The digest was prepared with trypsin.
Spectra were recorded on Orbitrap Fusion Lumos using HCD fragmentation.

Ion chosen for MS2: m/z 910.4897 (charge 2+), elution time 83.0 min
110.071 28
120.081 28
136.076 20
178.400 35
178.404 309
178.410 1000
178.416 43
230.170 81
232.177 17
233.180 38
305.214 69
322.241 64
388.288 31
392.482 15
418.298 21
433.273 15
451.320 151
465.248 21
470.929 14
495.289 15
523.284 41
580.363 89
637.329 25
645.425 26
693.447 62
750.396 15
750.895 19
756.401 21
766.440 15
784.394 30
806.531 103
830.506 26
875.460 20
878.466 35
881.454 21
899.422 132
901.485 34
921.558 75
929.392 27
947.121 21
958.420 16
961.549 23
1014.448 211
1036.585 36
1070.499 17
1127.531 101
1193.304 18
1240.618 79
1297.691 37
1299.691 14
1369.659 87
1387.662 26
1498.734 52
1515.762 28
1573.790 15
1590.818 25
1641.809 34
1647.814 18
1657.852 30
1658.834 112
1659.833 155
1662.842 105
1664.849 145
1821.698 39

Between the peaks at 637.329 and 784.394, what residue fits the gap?
The spacing of 147.065 matches phenylalanine (F), whose residue mass is 147.068.

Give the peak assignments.
451.320 (y(1) +K(+304.21)); 580.363 (y(2) +E); 693.447 (y(3) +L); 806.531 (y(4) +L); 921.558 (y(5) +D); 1036.585 (y(6) +D); 1297.691 (y(8) +NF); 523.284 (b(1) +(+304.21)-W(+31.99)); 637.329 (b(2) +N); 784.394 (b(3) +F); 899.422 (b(4) +D); 1014.448 (b(5) +D); 1127.531 (b(6) +L); 1240.618 (b(7) +L); 1369.659 (b(8) +E); 495.289 (a(1)); 756.401 (a(3)); 901.485 (precursor-H2O^2); 120.081 (immonium F); 305.214 (tag ion)

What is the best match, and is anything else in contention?
#1 (+304.21)-W(+31.99)NFDDLLEK(+304.21), probability 90%

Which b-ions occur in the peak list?
b1, b2, b3, b4, b5, b6, b7 and b8.

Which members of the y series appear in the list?
y1, y2, y3, y4, y5, y6 and y8.

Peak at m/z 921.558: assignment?
The identity of the m/z 921.558 peak is y(5): the last 5 residues (DLLEK), charge 1+.

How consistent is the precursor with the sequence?
Referenced to the computed m/z of 910.4897, the error is 0.0 ppm.